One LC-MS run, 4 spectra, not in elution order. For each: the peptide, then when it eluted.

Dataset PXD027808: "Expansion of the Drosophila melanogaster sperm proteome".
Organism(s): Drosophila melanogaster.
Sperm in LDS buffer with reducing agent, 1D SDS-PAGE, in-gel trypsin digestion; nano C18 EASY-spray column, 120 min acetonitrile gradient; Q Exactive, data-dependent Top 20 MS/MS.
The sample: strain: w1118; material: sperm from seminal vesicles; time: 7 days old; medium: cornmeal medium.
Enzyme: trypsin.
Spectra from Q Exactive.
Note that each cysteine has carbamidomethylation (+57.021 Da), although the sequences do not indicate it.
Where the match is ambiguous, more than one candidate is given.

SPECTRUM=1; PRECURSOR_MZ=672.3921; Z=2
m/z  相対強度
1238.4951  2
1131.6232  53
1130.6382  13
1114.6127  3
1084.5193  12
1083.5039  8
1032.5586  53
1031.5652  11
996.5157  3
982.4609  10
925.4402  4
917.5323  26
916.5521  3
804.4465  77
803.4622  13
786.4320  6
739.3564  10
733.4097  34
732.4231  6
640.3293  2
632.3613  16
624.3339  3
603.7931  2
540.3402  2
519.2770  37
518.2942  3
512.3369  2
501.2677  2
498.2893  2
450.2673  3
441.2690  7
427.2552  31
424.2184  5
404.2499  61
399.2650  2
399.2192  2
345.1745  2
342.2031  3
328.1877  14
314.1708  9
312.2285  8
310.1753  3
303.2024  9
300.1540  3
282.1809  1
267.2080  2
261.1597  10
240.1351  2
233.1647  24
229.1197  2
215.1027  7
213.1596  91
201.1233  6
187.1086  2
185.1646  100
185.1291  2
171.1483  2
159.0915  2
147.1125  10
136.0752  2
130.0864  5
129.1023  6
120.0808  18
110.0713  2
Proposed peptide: LVVDIATLN[Deamidated]TGVK
Confidence: secure
Peak labels:
- 147.11: y1
- 303.20: y3
- 404.25: y4
- 519.28: y5
- 632.36: y6
- 733.41: y7
- 804.45: y8
- 917.53: y9
- 1032.56: y10
- 1131.62: y11
- 213.16: b2
- 312.23: b3
- 427.26: b4
- 540.34: b5
- 129.10: y1-18
- 130.09: y1-17
- 501.27: y5-18
- 786.43: y8-18
- 450.27: y9-18^2
- 185.16: a2
- 185.13: internal-IA
- 187.11: internal-VD-28
- 201.12: internal-DI-28
- 215.10: internal-VD
- 229.12: internal-DI
- 300.15: internal-DIA
- 314.17: internal-VVD
- 328.19: internal-VDI
Recorded at 70.1 min

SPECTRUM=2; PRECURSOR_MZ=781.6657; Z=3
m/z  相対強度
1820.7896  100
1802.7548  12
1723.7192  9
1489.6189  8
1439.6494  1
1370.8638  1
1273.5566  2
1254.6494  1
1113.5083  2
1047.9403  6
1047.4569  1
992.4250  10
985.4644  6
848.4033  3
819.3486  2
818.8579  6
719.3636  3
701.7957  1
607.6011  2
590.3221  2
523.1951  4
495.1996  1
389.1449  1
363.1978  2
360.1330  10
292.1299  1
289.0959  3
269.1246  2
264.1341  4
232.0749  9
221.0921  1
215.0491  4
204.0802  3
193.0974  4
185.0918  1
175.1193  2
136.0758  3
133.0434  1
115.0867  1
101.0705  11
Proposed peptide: ACQYPSFSECQHEELNTSR
Confidence: secure
Peak labels:
- 175.12: y1
- 363.20: y3
- 590.32: y5
- 719.36: y6
- 848.40: y7
- 985.46: y8
- 1113.51: y9
- 1273.56: y10
- 701.80: y11^2
- 1489.62: y12
- 818.86: y13^2
- 1723.72: y14
- 1820.79: y15
- 992.43: y16^2
- 232.07: b2
- 360.13: b3
- 523.20: b4
- 1802.75: y15-18
- 1047.46: y17-18^2
- 1047.94: y17-17^2
- 204.08: a2
- 495.20: a4
- 185.09: internal-PS
- 264.13: internal-QY-28
- 289.10: internal-CQ
- 292.13: internal-QY
- 101.07: imm(Q)
- 133.04: imm(C(cam))
- 136.08: imm(Y)
Recorded at 49.9 min

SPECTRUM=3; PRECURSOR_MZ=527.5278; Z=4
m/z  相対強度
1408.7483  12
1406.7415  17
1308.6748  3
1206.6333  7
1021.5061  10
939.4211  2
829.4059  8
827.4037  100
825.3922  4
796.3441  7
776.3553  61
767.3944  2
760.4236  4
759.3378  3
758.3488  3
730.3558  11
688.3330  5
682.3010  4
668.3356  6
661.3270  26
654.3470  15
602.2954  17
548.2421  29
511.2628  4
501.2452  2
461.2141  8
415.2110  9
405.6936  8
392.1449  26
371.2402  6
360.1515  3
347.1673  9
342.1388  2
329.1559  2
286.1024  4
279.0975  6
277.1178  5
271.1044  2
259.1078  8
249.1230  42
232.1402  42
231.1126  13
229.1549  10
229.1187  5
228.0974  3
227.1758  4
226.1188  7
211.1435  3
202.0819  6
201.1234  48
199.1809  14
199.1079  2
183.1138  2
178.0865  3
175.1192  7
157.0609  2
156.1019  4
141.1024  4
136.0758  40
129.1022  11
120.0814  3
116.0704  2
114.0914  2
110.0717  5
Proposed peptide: DINSSAIVTGKPVHNGGIN[Deamidated]GR
Confidence: secure
Peak labels:
- 175.12: y1
- 232.14: y2
- 347.17: y3
- 688.33: y7
- 825.39: y8
- 1021.51: y10
- 511.26: y10^2
- 1206.63: y12
- 654.35: y13^2
- 1406.74: y14
- 760.42: y15^2
- 229.12: b2
- 767.39: b15^2
- 329.16: y3-18
- 201.12: a2
- 360.15: internal-NSSA
- 110.07: imm(H)
Recorded at 49.8 min

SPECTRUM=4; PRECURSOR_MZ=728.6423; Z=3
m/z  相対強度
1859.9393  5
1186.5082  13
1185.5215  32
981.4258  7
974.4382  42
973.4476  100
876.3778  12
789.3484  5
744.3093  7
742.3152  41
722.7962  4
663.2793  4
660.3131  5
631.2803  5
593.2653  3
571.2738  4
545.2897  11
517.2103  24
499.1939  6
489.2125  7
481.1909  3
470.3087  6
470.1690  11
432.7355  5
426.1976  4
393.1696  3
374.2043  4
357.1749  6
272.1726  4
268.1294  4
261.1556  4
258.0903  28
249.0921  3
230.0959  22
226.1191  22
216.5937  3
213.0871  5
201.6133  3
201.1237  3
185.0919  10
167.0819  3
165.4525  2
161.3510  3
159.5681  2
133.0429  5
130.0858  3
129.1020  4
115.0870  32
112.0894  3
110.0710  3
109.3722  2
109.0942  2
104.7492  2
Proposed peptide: PSTACPQPCPDPSEDLCPR
Confidence: secure
Peak labels:
- 272.17: y2
- 545.29: y4
- 660.31: y5
- 789.35: y6
- 876.38: y7
- 973.45: y8
- 1185.52: y10
- 593.27: y10^2
- 185.09: b2
- 357.17: b4
- 517.21: b5
- 742.32: b7
- 167.08: b2-18
- 268.13: b3-18
- 499.19: b5-18
- 489.21: a5
- 213.09: internal-PD
- 226.12: internal-PQ
- 230.10: internal-CP-28
- 258.09: internal-CP
- 470.17: internal-PCPD
- 133.04: imm(C(cam))
Recorded at 51.3 min